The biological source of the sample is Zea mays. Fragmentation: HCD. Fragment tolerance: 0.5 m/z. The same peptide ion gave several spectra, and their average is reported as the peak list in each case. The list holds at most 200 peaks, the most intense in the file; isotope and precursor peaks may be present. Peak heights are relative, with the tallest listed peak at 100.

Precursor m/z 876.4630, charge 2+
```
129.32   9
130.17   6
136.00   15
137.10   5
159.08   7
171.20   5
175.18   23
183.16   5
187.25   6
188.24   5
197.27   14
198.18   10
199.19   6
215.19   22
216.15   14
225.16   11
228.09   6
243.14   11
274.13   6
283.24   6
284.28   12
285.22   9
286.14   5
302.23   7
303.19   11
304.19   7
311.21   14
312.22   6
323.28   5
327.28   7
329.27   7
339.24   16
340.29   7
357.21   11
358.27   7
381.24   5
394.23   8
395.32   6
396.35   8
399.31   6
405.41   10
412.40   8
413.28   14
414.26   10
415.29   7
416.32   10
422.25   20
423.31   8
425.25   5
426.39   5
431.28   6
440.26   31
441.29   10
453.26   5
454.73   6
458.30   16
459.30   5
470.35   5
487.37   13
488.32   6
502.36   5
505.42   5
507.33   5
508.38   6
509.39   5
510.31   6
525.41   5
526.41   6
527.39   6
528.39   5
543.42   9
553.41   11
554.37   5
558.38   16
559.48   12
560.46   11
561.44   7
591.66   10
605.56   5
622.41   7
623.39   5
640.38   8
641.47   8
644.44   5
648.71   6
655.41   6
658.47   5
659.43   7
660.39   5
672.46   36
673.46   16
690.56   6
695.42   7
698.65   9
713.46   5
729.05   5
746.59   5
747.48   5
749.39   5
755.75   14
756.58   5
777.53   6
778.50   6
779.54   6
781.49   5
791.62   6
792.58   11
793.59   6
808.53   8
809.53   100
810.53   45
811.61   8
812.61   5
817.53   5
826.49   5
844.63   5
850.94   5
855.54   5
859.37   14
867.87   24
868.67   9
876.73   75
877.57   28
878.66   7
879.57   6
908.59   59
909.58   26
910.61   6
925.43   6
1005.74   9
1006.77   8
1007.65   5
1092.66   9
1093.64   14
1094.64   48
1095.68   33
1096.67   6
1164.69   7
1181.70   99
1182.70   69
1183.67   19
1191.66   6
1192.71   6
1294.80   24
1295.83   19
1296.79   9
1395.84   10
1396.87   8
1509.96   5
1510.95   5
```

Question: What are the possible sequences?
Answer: ELNTLSWVHNAALQR (confidence 0.99)

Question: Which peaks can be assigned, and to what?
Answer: 809.53 is y7, 1181.70 is y10, 1182.70 is y10 iso1, 908.59 is y8, 1094.64 is y9, 810.53 is y7 iso1, 672.46 is y6, 1095.68 is y9 iso1, 440.26 is b4-H2O, 909.58 is y8 iso1, 1294.80 is y11, 175.18 is y1, 215.19 is a2, 1295.83 is y11 iso1, 458.30 is b4, 558.38 is y5, 673.46 is y6 iso1, 339.24 is b3-H2O, 755.75 is y13++, 487.37 is y4, 243.14 is b2, 225.16 is b2-H2O, 553.41 is b5-H2O, 303.19 is y2, 357.21 is b3, 416.32 is y3, 591.66 is y10++, 1395.84 is y12, 405.41 is y7++, 543.42 is a5, 698.65 is y12++, 640.38 is b6-H2O, 1396.87 is y12 iso1, 329.27 is a3, 159.08 is imm W, 1164.69 is y10-NH3, 655.41 is y6-NH3, 399.31 is y3-NH3, 470.35 is y4-NH3, 844.63 is b7, 459.30 is b4 iso1, 1510.95 is y13 iso1, 826.49 is b7-H2O, 1509.96 is y13, 658.47 is b6

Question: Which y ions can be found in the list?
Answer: y1, y2, y3, y4, y5, y6, y7, y8, y9, y10, y11, y12 and y13.

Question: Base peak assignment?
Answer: The identity of the m/z 809.53 peak is y7: the last 7 residues (HNAALQR), charge 1+.

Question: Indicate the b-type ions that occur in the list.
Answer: b2, b3, b4, b6 and b7.

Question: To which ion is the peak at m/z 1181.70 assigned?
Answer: That's y10 at m/z 1181.70, in other words the last 10 residues (SWVHNAALQR), charge 1+.